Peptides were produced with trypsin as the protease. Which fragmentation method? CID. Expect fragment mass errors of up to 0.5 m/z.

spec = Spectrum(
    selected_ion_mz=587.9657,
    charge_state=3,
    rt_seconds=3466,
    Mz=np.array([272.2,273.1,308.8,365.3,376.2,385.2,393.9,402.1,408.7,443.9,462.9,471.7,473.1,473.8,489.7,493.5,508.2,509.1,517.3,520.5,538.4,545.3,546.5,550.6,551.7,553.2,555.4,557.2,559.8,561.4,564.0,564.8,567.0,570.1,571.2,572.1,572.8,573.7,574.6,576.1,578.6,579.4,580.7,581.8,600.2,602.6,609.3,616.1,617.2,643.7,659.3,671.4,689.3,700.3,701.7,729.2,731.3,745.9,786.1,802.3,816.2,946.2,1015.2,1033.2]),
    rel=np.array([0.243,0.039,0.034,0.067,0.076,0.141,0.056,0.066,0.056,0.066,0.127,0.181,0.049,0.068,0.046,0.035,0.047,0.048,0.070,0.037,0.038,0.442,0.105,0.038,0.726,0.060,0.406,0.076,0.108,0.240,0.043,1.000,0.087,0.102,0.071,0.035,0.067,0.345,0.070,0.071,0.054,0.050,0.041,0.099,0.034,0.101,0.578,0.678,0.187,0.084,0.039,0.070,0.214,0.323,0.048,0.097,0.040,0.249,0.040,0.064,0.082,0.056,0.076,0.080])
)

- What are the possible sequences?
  {"[TMT6plex]-LQAEDC[Carbamidomethyl]SIAC[Carbamidomethyl]LPR": 0.99}

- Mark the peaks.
  272.2 (y2); 365.3 (y6 2+); 385.2 (y3); 408.7 (y7 2+); 473.8 (b6 2+); 517.3 (b7 2+); 545.3 (y4); 564.8 (b8-H2O 2+); 573.7 (b8 2+); 609.3 (b9 2+); 616.1 (y5); 617.2 (y5 iso1); 671.4 (b4); 689.3 (b10 2+); 729.2 (y6); 745.9 (b11 2+); 816.2 (y7)

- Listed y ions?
  y2, y3, y4, y5, y6 and y7.

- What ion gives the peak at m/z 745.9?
  The peak at m/z 745.9 is the ion b11 2+, which here means the first 11 residues (LQAEDCSIACL), charge 2+.